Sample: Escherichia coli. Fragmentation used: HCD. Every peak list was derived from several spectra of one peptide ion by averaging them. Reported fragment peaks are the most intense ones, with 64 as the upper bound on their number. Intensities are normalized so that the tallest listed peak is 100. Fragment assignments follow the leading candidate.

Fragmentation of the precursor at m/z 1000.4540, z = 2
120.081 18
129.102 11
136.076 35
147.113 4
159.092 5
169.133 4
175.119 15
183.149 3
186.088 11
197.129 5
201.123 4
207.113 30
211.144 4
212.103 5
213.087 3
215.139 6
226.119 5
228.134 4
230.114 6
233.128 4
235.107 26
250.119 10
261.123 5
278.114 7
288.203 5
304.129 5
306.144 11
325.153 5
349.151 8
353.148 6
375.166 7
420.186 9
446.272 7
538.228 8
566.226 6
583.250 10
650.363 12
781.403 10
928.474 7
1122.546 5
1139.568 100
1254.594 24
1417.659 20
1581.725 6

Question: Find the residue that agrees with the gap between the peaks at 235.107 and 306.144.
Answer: The gap amounts to 71.037; the matching residue is alanine (A) at residue mass 71.037.

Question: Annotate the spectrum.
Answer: 175.119 -> y1+ +R, 288.203 -> y2+ +L, 446.272 -> y4+ +SA, 650.363 -> y6+ +GF, 781.403 -> y7+ +M, 928.474 -> y8+ +F, 1139.568 -> y10+ +PN, 1254.594 -> y11+ +D, 1417.659 -> y12+ +Y, 235.107 -> b2+ +SF, 306.144 -> b3+ +A, 420.186 -> b4+ +N, 583.250 -> b5+ +Y, 1122.546 -> y10-NH3+, 566.226 -> b5-NH3+, 207.113 -> a2+, 186.088 -> int(AN), 212.103 -> int(PN), 213.087 -> int(DP), 250.119 -> int(NY-CO), 278.114 -> int(NY), 349.151 -> int(ANY), 120.081 -> imm. F, 136.076 -> imm. Y

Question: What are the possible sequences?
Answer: SFANYYDPNFMGFSALR (confident)

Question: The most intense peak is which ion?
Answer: The signal at m/z 1139.568 corresponds to y10+, namely the last 10 residues (PNFMGFSALR), charge 1+.